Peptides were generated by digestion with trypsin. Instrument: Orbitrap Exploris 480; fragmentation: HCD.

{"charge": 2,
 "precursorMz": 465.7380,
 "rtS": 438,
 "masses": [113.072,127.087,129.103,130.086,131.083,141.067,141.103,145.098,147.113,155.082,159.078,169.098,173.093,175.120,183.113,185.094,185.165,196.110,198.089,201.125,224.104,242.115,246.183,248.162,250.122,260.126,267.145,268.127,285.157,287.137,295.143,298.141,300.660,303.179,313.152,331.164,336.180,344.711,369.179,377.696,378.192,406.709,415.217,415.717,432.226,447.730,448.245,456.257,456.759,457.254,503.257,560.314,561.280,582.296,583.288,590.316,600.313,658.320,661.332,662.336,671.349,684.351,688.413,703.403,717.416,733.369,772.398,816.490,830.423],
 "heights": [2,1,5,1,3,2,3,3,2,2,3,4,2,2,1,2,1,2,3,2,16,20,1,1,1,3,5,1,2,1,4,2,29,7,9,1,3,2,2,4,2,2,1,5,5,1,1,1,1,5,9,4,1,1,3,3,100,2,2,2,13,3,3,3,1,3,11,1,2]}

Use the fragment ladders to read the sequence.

The precursor's neutral mass is 929.461 Da, given m/z 465.7380 and charge 2+.

y series, reading in from the C-terminus, initial value water plus a proton (19.018):
y1 175.120: +156.102 = R
y? 303.179: +128.059 = a gap consistent with Q, or A + G
y? 432.226: +129.047 = E
y? 503.257: +71.031 = A
y? 600.313: +97.056 = P
y? 671.349: +71.036 = A
y? 772.398: +101.049 = T
Last y ion to whole peptide (MH+): 158.07 = a gap consistent with A + S, or G + T

Beginning at a proton (1.007), read the b ions from the N-terminus:
b2 159.078: +158.071 = a gap consistent with A + S, or G + T
b3 260.126: +101.048 = T
b4 331.164: +71.038 = A

Sequence with mass gaps: <gap 158.071>TAPAE<gap 128.059>R.

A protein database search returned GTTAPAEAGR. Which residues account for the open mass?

158.071 = GT (calculated 158.069)
128.059 = AG (calculated 128.059)
The peptide's calculated mass is 929.457 Da.

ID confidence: secure
Explained peaks: a2+ 131.083, b2-H2O+ 141.067, internal AP-CO 141.103, internal TA-CO 145.098, internal TA-H2O 155.082, b2+ 159.078, internal AP 169.098, internal TA 173.093, y1+ 175.120, b3-H2O+ 242.115, b3+ 260.126, internal PAE 298.141, y6++ 300.660, y3+ 303.179, b4-H2O+ 313.152, b4+ 331.164, y7++ 336.180, internal APAE 369.179, y8-H2O++ 377.696, y8-NH3++ 378.192, y4+ 432.226, y5+ 503.257, y6-H2O+ 582.296, y6-NH3+ 583.288, y6+ 600.313, y7+ 671.349, y8+ 772.398